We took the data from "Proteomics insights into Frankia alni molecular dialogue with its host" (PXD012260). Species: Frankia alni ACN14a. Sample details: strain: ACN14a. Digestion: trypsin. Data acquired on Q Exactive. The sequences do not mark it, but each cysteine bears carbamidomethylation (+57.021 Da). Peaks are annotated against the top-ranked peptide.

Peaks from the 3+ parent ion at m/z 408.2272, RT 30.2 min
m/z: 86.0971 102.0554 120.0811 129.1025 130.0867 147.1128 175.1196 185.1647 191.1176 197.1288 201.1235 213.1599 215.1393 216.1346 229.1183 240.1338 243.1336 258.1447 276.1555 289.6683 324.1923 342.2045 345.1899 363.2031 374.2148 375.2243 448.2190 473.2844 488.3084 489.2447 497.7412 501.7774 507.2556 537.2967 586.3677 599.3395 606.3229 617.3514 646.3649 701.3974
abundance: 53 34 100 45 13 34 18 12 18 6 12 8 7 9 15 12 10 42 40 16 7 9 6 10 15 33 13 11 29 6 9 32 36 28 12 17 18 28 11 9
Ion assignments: {"147.1128": "y1+", "276.1555": "y2+", "375.2243": "y3+", "488.3084": "y4+", "617.3514": "y5+", "216.1346": "b2+", "363.2031": "b3+", "507.2556": "b5+", "606.3229": "b6+", "129.1025": "y1-H2O+", "130.0867": "y1-NH3+", "258.1447": "y2-H2O+", "599.3395": "y5-H2O+", "345.1899": "b3-H2O+", "489.2447": "b5-H2O+", "185.1647": "LV-CO internal", "201.1235": "VE-CO internal", "213.1599": "LV internal", "215.1393": "EL-CO internal", "229.1183": "VE internal", "243.1336": "EL internal", "324.1923": "VEL-H2O internal", "342.2045": "VEL internal", "86.0971": "imm L/I", "102.0554": "imm E", "120.0811": "imm F"}
Likeliest peptide: SKFSGVELVEK, high, 99%
Modifications: none; Precursor error: -0.6 ppm; Species: Frankia alni; Order not fixed by the main ion series: S1-K2, S4-G5